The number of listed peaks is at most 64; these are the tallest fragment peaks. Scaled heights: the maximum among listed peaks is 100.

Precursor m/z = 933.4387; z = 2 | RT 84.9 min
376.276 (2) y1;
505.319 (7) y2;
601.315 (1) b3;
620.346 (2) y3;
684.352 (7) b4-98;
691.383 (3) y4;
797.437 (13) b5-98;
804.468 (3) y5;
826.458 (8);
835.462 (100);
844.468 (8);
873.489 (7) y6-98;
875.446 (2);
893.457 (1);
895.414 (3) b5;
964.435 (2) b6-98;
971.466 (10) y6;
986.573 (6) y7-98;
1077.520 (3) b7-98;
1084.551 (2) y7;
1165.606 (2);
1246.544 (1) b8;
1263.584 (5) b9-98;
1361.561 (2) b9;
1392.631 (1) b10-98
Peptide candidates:
  [TMT6plex]-ENQT[Phospho]IS[Phospho]LADEK[TMT6plex]	almost certain
Mods: a TMT 6/10/11-plex tag on the N-terminus, phosphorylation on T4, phosphorylation on S6 and a TMT 6/10/11-plex tag on K11; Formula: C67[13C]8H128N16[15N]2O32P2; Monoisotopic mass: 1864.8626 Da; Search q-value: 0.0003; Protein match: Inner membrane complex protein 1g, putative (PF3D7_0525800, Q8I3K7); Taxon: Plasmodium falciparum; Observed mass: 1864.863 Da

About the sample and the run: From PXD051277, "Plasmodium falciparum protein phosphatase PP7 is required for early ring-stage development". The sample originates from Plasmodium falciparum 3D7. Recorded for this sample: strain: 3D7 DiCre PP7-HA:loxP; material: schizonts (saponin-lysed parasite pellet); medium: RPMI 1640 with Albumax II in human erythrocytes; extract: SMOAC phosphopeptide enrichment, basic reversed-phase fractionation; tmt channels: vehicle (DMSO) vs rapamycin-induced PP7 disruption, 5 each; fraction: fraction 4. Proteolytic enzyme: trypsin. The spectra come from Orbitrap Eclipse, and fragmentation was by CID.